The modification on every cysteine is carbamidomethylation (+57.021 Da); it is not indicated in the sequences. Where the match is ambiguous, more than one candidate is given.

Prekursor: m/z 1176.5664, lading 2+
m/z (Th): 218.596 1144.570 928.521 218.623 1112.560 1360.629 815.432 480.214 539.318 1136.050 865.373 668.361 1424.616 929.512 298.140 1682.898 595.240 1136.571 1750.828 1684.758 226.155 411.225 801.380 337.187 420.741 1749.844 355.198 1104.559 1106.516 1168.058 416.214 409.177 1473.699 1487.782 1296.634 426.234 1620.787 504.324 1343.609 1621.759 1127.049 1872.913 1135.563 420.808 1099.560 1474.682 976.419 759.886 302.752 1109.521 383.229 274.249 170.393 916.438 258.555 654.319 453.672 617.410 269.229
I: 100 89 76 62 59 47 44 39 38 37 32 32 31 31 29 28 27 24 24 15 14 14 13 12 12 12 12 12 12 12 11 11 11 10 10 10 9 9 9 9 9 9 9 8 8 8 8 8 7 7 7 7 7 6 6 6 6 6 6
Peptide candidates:
1. KPEAIEFIGNM(+15.99)LQGNVDAM(+15.99)DK | 98%
Mods: oxidation on M11 and oxidation on M19; Molecular formula: C100H162N26O35S2; Calculated monoisotopic mass: 2351.1137 Da; Precursor error: +1.9 ppm; Intensity explained: 49%; Cleavages seen: 12 of 20; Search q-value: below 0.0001; Precursor neutral mass: 2351.118 Da
Annotation: y3 (409.177), y4 (480.214), y5 (595.240), y8 (865.373), y10 (1106.516), y13 (1424.616), y15 (1684.758), b2 (226.155), b3 (355.198), b4 (426.234), b5 (539.318), b6 (668.361), b7 (815.432), b8 (928.521), b17 (1872.913), y4-CH4SO (416.214), y8-CH4SO (801.380), y9-NH3 (976.419), y14-CH4SO (1473.699), b3-H2O (337.187), precursor-CH4SO²⁺ (1144.570), precursor-NH3²⁺ (1168.058), int(PEA) (298.140), int(PEAI) (411.225)

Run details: In terms of species, the sample is from Drosophila melanogaster. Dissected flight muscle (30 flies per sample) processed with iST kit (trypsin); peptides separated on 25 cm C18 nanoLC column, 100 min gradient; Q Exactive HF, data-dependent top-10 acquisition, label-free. Enzymatic digestion was performed using trypsin. Instrument = Q Exactive HF; fragmentation = HCD.